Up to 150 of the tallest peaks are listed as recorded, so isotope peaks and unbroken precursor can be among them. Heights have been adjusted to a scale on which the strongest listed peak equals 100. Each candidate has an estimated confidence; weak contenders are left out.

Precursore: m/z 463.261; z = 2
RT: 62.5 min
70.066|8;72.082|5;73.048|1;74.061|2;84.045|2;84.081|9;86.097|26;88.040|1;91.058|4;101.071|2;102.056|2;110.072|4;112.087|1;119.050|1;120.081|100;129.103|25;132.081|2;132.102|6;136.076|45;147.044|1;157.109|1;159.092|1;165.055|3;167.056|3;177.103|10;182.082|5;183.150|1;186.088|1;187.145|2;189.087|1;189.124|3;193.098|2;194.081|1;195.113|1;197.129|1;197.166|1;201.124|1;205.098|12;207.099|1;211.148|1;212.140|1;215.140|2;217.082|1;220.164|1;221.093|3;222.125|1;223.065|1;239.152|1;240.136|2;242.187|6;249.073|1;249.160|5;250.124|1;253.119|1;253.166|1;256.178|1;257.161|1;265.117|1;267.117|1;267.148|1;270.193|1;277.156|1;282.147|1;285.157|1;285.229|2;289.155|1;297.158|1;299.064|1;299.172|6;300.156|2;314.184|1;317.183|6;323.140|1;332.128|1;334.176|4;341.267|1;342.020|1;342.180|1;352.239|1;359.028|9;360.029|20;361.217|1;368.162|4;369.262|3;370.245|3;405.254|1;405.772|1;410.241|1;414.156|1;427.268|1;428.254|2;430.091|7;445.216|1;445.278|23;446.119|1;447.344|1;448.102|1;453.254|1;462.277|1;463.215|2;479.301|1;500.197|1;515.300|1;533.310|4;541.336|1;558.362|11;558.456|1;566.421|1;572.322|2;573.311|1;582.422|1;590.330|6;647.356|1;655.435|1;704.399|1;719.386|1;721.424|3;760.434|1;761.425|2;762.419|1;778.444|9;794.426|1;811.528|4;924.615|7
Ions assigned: 84.05 is Imm-Q-17 | 84.08 is Imm-K-17 | 86.10 is Imm-L/I | 101.07 is Imm-Q | 120.08 is Imm-F | 132.10 is y1 | 136.08 is Imm-Y | 177.10 is a2 | 186.09 is int. QG | 189.12 is y2 | 193.10 is int. GY-28 | 205.10 is b2 | 221.09 is int. GY | 242.19 is int. IK | 249.16 is int. YI-28 | 257.16 is int. KQ | 277.16 is int. YI | 299.17 is y3-18 | 300.16 is y3-17 | 314.18 is int. KQG | 317.18 is y3 | 334.18 is int. GYI | 361.22 is y6^2 | 368.16 is b3 | 370.25 is int. IKQ | 427.27 is y4-18 | 428.25 is y4-17 | 445.28 is y4 | 533.31 is int. YIKQ | 541.34 is y5-17 | 558.36 is y5 | 704.40 is y6-17 | 719.39 is b6-18 | 721.42 is y6 | 761.43 is y7-17 | 778.44 is y7 | 794.43 is b7
Peptide candidates:
  FGYIKQGL [99%]
Monoisotopic mass: 924.5069 Da
Share of listed intensity explained: 65%
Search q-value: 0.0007
Source protein: NBAS subunit of NRZ tethering complex (NBAS, A2RRP1)
Residues: 486-493
Protein's organism: Homo sapiens
Observed mass: 924.507 Da

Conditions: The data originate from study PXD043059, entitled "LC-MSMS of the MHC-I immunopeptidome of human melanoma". Sample source (organism): Homo sapiens. Sample conditions: extract: MHC class I immunoprecipitated peptides. Sample preparation did not include digestion with a protease. The instrument in this experiment was orbitrap.